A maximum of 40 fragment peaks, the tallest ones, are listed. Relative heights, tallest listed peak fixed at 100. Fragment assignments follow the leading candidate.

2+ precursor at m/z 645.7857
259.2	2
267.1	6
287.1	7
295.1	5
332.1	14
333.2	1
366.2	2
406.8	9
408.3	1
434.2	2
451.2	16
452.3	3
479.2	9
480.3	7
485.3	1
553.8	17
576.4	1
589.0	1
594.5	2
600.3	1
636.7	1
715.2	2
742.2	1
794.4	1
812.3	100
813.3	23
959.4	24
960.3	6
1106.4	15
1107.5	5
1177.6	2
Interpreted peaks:
- 485.3: y4
- 812.3: y7
- 406.8: y7^2
- 959.4: y8
- 1106.4: y9
- 553.8: y9^2
- 332.1: b3
- 479.2: b4
- 576.4: b5
- 451.2: a4
- 813.3: y7+i
- 960.3: y8+i
- 1107.5: y9+i
Top hit: LAFFPDDVDHD (prob. 99%)
PTMs: none
Elemental formula: C59H79N13O20
Calculated mass: 1289.5564 Da
Bond coverage: 5 of 10
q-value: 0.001
Stretches of unproven order: L1-A2, V8-D11

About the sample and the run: Enzyme used for proteolysis: trypsin. The spectra come from LTQ Orbitrap Velos, and fragmentation was by CID. MS2 resolution: low (0.5 m/z tolerance).